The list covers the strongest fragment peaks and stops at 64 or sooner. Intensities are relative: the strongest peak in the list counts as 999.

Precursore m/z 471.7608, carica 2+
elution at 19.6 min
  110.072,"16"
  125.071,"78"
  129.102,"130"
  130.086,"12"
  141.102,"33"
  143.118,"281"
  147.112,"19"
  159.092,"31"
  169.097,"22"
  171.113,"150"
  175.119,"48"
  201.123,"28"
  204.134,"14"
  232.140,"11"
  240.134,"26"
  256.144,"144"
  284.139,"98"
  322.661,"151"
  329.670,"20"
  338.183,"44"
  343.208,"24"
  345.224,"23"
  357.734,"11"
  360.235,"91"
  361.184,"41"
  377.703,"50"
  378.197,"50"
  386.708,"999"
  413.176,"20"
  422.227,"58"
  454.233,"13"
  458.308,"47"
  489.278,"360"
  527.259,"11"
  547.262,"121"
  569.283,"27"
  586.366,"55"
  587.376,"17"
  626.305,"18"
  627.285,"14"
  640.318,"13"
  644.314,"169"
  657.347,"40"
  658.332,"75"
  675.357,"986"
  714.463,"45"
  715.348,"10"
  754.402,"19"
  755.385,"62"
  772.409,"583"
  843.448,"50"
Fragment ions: 147.11 y1 +K | 204.13 y2 +G | 360.24 y3 +R | 489.28 y4 +E | 675.36 y5 +W | 338.18 y5++ | 772.41 y6 +P | 386.71 y6++ | 843.45 y7 +A | 422.23 y7++ | 171.11 b2 +VA | 129.10 y1-H2O | 130.09 y1-NH3 | 343.21 y3-NH3 | 657.35 y5-H2O | 658.33 y5-NH3 | 329.67 y5-NH3++ | 754.40 y6-H2O | 755.39 y6-NH3 | 377.70 y6-H2O++ | 378.20 y6-NH3++ | 143.12 a2 | 141.10 AP-CO internal | 169.10 AP internal | 256.14 PW-CO internal | 284.14 PW internal | 569.28 PWER internal | 626.31 PWERG internal | 159.09 W immonium
Suggested sequence: VAPWERGK
Confidence: 99%
Other contenders: none in contention
Modifications: none | Share of listed intensity explained: 82% | Backbone bonds with an ion: 7 of 7 | Observed mass: 941.507 Da | Order not shown by the fragments: none

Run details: The sample: run type: standard. Fragmentation method: HCD. No biological sample was used; the peptides were synthesised.